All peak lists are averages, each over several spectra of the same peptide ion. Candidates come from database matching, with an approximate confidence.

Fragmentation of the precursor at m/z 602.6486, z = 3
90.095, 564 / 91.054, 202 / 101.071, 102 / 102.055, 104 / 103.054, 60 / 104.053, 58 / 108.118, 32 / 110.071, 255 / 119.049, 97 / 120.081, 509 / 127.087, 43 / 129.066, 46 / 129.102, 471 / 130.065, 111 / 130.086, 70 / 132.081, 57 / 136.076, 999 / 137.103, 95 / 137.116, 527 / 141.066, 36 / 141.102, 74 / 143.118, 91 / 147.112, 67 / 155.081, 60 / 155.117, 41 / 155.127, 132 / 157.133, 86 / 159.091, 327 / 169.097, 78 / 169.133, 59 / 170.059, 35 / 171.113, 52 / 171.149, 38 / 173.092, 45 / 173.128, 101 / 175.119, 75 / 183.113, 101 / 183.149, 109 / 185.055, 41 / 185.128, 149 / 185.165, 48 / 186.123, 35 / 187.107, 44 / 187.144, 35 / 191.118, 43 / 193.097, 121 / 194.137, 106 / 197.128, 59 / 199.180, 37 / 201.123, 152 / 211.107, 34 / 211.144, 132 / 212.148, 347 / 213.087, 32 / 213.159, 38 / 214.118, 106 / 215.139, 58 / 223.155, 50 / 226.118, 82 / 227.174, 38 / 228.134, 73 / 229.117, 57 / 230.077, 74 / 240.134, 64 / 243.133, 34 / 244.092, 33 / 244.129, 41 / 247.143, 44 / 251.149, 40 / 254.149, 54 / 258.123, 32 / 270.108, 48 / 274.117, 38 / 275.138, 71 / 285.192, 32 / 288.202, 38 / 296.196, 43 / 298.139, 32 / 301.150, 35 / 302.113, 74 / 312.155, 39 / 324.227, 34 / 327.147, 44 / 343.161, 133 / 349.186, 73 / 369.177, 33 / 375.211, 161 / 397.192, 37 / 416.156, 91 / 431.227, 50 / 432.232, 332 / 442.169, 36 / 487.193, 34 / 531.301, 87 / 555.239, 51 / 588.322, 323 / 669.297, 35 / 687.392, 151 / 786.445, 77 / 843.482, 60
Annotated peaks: y1 +K(+8) at 155.127 | y2 +G at 212.148 | y3 +Y at 375.211 | y4 +G at 432.232 | y5 +V at 531.301 | y6 +G at 588.322 | y7 +V at 687.392 | y9 +GV at 843.482 | b2 +IN at 228.134 | b3 +D at 343.161 | y1-H2O at 137.116 | y2-H2O at 194.137 | b2-NH3 at 211.107 | b6-H2O at 669.297 | int(GVG) at 214.118 | int(NDW) at 416.156 | int(NDWA) at 487.193 | Imm-Y at 136.076 | Imm-W at 159.091
Best candidate: INDWASIYGVVGVGYGK(+8)
Confidence: 0.99
Modified residues: a heavy SILAC label on K17 | Theoretical neutral mass: 1804.9239 Da | Share of listed intensity explained: 38% | Bond coverage: 10 of 16 | From protein: Outer membrane protein X (ompX, P0A917) | Location: 96-112

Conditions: Source species: Escherichia coli. Fragmentation mode: HCD.